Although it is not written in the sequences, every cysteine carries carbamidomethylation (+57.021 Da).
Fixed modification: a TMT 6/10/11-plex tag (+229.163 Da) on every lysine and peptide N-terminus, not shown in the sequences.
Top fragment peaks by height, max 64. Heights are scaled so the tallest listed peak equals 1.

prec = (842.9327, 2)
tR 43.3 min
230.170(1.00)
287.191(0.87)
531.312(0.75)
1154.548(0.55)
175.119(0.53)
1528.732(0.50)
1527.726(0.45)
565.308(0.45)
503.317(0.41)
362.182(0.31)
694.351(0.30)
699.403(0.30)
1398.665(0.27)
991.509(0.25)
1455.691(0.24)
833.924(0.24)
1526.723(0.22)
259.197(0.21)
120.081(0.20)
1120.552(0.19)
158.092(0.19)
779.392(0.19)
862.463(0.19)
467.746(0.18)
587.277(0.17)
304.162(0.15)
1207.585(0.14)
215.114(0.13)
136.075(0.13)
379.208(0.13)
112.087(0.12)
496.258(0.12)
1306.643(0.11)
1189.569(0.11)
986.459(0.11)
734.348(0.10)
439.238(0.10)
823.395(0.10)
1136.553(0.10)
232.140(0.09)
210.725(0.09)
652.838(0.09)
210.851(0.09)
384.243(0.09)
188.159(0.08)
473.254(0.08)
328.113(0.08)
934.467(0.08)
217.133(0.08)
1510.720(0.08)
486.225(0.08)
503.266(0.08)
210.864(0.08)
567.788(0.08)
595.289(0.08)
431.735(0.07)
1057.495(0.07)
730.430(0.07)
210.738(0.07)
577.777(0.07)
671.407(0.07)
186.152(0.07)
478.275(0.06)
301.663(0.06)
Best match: GPFPAYEESVFGR
Match probability: 99%
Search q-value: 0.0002
Measured neutral mass: 1683.851 Da
Identified fragments: 112.087 [immonium R-NH3], 120.081 [immonium F], 136.075 [immonium Y], 158.092 [y1-NH3], 175.119 [y1], 215.114 [y2-NH3], 230.170 [cleaved tag], 232.140 [y2], 259.197 [a1], 287.191 [b1], 362.182 [y3-NH3], 379.208 [y3], 384.243 [b2], 478.275 [y4], 503.317 [a3], 531.312 [b3], 565.308 [y5], 577.777 [y10++], 671.407 [a5], 694.351 [y6], 699.403 [b5], 823.395 [y7], 833.924 [precursor-H2O++], 862.463 [b6], 986.459 [y8], 991.509 [b7], 1057.495 [y9], 1120.552 [b8], 1154.548 [y10], 1189.569 [b9-H2O], 1207.585 [b9], 1306.643 [b10], 1398.665 [y12]

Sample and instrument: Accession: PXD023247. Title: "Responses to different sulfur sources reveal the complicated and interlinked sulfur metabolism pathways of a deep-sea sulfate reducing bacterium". Sample origin: Oceanidesulfovibrio marinus. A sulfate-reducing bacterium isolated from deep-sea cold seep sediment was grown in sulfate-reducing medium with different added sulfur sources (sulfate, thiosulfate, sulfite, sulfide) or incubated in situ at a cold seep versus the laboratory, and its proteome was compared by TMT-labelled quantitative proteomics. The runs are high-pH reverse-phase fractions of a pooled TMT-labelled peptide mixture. The sample: run type: fraction series; strain: CS1; material: cells. Protein digestion was performed with trypsin. Spectra from Q Exactive Plus, fragmentation method HCD.